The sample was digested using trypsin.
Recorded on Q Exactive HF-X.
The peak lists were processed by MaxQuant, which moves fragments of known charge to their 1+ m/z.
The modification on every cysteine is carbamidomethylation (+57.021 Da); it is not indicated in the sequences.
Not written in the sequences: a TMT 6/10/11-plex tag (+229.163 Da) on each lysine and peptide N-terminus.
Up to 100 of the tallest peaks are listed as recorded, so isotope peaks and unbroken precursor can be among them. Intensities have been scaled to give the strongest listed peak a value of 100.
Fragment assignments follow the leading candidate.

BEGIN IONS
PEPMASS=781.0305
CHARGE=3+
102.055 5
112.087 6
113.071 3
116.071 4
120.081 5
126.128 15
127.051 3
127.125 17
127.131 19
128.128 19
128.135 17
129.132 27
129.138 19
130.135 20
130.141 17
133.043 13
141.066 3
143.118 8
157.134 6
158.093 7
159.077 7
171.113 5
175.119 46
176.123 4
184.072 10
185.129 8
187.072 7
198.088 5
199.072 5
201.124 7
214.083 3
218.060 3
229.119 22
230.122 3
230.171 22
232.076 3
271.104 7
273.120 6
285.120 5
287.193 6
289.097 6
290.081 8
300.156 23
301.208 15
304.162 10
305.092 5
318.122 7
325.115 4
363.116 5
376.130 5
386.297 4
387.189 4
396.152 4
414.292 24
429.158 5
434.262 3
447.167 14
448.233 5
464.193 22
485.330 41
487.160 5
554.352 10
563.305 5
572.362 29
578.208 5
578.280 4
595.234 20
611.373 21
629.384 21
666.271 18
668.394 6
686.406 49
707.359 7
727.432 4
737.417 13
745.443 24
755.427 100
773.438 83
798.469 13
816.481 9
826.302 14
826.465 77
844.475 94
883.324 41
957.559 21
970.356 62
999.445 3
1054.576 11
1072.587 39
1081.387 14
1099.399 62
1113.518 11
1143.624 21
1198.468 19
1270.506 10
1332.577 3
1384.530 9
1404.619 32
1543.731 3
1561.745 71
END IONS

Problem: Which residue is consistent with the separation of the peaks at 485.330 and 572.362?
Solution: Here the gap is 87.032, a match for serine (S) with its residue mass of 87.032.

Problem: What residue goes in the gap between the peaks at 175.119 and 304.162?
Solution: Difference 129.043, in line with glutamate (E) (residue mass 129.043).

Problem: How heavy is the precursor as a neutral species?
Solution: 2340.070 Da, from (m/z − 1.00728) × 3.

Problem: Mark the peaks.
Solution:
mz,ion
175.12,y(1) +R
304.16,y(2) +E
464.19,y(3) +C
595.23,y(4) +M
666.27,y(5) +A
826.30,y(6) +C
883.32,y(7) +G
970.36,y(8) +S
1099.40,y(9) +E
1198.47,y(10) +V
1384.53,y(12) +DA
301.21,b(1) +A
414.29,b(2) +L
485.33,b(3) +A
572.36,b(4) +S
629.38,b(5) +G
686.41,b(6) +G
773.44,b(7) +S
844.48,b(8) +A
957.56,b(9) +L
1072.59,b(10) +D
1143.62,b(11) +A
158.09,y(1)-NH3
447.17,y(3)-NH3
578.21,y(4)-NH3
1081.39,y(9)-H2O
554.35,b(4)-H2O
611.37,b(5)-H2O
668.39,b(6)-H2O
755.43,b(7)-H2O
826.47,b(8)-H2O
1054.58,b(10)-H2O
386.30,a(2)
745.44,a(7)
816.48,a(8)
141.07,internal AS-H2O
143.12,internal AV-CO
157.13,internal LA-CO
159.08,internal AS
171.11,internal AV
185.13,internal LA
187.07,internal DA
201.12,internal LD-CO
218.06,internal GC
229.12,internal LD
232.08,internal CA
273.12,internal ASGG
289.10,internal GCA
290.08,internal CE
300.16,internal ALD
305.09,internal SGC
363.12,internal CAM
376.13,internal SGCA
387.19,internal SALD
102.06,imm. E
112.09,imm. R-NH3
133.04,imm. C(cam)
230.17,cleaved tag
126.13,reporter
127.13,reporter
127.13,reporter
128.13,reporter
128.14,reporter
129.13,reporter
129.14,reporter
130.14,reporter
130.14,reporter
176.12,y(1) isotope
230.12,internal LD isotope

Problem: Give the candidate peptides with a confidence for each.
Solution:
- ALASGGSALDAVESGCAMCER [99%]

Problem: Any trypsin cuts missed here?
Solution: No, none.

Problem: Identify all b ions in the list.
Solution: b1, b2, b3, b4, b5, b6, b7, b8, b9, b10 and b11.

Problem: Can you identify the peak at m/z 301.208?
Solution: The peak at m/z 301.208 comes from b(1), that is, the first residue (A), charge 1+.